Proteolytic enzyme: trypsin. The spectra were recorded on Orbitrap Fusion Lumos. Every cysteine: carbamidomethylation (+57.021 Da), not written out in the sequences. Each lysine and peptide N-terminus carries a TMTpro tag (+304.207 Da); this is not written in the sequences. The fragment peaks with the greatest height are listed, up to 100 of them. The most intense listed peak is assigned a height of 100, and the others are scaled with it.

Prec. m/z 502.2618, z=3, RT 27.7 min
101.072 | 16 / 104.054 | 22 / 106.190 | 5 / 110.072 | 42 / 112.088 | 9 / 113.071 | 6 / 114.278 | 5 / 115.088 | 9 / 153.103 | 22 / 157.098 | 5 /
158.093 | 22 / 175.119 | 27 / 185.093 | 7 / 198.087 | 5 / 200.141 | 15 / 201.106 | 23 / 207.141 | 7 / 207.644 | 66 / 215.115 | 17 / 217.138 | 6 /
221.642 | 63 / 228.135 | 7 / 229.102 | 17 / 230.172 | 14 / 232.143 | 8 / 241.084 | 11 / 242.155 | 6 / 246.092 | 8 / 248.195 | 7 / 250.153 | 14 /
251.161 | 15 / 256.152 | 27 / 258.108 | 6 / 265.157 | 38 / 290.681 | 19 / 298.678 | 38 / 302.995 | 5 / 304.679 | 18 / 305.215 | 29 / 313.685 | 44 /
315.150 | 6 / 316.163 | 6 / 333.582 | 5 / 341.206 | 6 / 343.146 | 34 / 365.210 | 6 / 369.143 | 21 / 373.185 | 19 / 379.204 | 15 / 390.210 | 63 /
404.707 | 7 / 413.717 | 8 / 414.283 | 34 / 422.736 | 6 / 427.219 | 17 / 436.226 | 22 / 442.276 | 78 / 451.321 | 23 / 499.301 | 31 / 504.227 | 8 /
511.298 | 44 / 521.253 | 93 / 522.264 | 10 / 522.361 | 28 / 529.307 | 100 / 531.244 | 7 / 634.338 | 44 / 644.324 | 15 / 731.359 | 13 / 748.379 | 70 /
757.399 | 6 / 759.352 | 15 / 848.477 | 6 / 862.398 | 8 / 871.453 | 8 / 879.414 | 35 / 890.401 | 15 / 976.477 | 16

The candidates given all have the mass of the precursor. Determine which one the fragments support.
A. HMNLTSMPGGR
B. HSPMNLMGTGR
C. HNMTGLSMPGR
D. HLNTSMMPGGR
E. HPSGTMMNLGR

B. Number of matched b and y ions: 4 for A, 17 for B, 4 for C, 4 for D and 6 for E.

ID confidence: 0.99
Annotated peaks:
ion	m/z
y1	175.119
y2	232.143
y4	390.210
y5	521.253
y6	634.338
y7	748.379
y8	879.414
y9	976.477
b1	442.276
b1 2+	221.642
b2	529.307
b2 2+	265.157
b3 2+	313.685
b4	757.399
b4 2+	379.204
b5	871.453
b5 2+	436.226
y1-NH3	158.093
y2-NH3	215.115
y3-NH3	316.163
y4-NH3	373.185
y5-NH3	504.227
y7-NH3	731.359
y8-NH3	862.398
b2-H2O	511.298
b2-H2O 2+	256.152
b3-H2O 2+	304.679
b5-H2O 2+	427.219
a1	414.283
internal-SP-CO	157.098
internal-SP	185.093
internal-NL-CO	200.141
internal-PM-CO	201.106
internal-NL	228.135
internal-PM	229.102
internal-MN	246.092
internal-PMN	343.146
imm. M	104.054
imm. H	110.072
imm. R-NH3	112.088
intact tag	305.215